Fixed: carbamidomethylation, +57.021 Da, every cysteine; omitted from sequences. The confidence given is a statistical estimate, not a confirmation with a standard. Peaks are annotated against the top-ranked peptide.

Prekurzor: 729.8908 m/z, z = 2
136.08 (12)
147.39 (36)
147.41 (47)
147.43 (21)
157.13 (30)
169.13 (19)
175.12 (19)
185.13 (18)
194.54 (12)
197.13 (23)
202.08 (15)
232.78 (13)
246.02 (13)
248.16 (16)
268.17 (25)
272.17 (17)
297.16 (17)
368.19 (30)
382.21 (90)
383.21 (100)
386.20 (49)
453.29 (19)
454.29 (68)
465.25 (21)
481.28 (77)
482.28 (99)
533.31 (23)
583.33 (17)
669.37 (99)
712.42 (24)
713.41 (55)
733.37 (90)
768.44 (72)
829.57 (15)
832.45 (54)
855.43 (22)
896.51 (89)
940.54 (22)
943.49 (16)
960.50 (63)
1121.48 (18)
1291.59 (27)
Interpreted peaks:
175.12 → y1
733.37 → y7
832.45 → y8
960.50 → y9
185.13 → b2
386.20 → b4
669.37 → y7-CH4SO
768.44 → y8-CH4SO
368.19 → b4-H2O
481.28 → b5-H2O
157.13 → a2
382.21 → internal-QVGP
First choice: AINSLQVGPSLGM[Oxidation]R
Match confidence: 90%
Modified residues: oxidation on M13; Formula: C61H107N19O20S; Calculated mass: 1457.7660 Da; Precursor error: +0.7 ppm; Cleavages seen: 6 of 13; Precursor neutral mass: 1457.767 Da; Residues whose order the peaks leave open: A1-I2, N3-S4, G8-M13

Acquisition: The study covers Spodoptera frugiperda and Trichoplusia ni. Enzymatic digestion was performed using trypsin. The software merged each recognised isotope cluster into one peak at charge 1.